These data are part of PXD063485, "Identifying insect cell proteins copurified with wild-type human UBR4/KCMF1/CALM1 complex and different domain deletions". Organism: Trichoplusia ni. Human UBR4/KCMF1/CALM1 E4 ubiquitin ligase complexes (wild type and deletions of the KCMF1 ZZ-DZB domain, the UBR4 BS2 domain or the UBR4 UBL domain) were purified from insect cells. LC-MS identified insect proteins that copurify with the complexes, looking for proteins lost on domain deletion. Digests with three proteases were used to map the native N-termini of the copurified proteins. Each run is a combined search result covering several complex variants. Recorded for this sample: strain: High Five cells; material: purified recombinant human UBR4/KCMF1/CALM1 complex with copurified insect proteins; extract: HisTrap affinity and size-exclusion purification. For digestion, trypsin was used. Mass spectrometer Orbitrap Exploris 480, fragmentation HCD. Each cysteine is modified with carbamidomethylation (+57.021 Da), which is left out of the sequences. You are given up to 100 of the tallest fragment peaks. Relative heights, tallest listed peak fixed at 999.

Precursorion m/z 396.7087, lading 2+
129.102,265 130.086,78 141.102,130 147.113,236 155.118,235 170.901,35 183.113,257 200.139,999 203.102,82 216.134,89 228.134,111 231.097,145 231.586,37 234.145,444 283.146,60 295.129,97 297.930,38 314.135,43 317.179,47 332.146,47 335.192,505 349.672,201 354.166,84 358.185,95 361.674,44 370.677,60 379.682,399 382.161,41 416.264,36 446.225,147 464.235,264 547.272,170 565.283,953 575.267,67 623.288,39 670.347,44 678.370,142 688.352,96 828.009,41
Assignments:
mz,ion
147.11,y1+ +K
234.15,y2+ +S
335.19,y3+ +T
464.24,y4+ +E
565.28,y5+ +T
283.15,y5++
678.37,y6+ +L
228.13,b2+ +NL
129.10,y1-H2O+
130.09,y1-NH3+
216.13,y2-H2O+
317.18,y3-H2O+
446.23,y4-H2O+
547.27,y5-H2O+
200.14,a2+
203.10,int TE-CO
231.10,int TE
314.14,int TET-H2O
332.15,int TET
Top candidate: NLTETSK [firm, 99%]
Mods: none; Calculated mass: 791.4025 Da; Backbone bonds with an ion: 6 of 6; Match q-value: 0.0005; Observed mass: 791.403 Da